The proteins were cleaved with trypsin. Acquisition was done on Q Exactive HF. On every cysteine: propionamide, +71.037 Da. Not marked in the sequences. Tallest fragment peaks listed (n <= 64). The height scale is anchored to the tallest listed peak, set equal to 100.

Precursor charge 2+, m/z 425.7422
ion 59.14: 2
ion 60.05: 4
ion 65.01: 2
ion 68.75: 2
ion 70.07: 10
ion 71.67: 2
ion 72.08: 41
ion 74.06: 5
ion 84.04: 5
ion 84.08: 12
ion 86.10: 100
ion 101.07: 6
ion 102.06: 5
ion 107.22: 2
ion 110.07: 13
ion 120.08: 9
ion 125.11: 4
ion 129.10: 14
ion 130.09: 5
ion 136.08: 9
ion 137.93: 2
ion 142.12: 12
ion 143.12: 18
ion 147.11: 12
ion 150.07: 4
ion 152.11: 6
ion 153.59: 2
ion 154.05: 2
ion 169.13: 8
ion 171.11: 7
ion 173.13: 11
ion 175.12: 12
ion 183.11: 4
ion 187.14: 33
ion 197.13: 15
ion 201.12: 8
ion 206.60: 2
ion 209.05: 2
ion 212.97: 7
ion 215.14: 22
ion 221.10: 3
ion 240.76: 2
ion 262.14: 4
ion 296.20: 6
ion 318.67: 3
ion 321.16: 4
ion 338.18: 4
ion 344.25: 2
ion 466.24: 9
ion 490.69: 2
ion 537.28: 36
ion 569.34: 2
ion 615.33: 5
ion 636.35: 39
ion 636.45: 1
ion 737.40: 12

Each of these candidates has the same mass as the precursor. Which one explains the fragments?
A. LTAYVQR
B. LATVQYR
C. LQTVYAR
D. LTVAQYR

LTVAQYR (D). Matched b and y fragment ions: 5 for A, 4 for B, 2 for C and 8 for D.

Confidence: firm, 99%
Labelled peaks: 86.10 Imm-L/I | 72.08 Imm-V | 636.35 y5+ | 537.28 y4+ | 187.14 a2+ | 215.14 b2+ | 143.12 internal VA-CO | 197.13 b2-H2O+ | 175.12 y1+ | 737.40 y6+ | 173.13 internal TV-CO | 466.24 y3+ | 136.08 Imm-Y | 201.12 internal TV | 171.11 internal VA | 101.07 Imm-Q | 296.20 b3-H2O+ | 84.04 Imm-Q-NH3 | 74.06 Imm-T | 338.18 y2+ | 321.16 y2-NH3+ | 183.11 internal TV-H2O | 318.67 y5++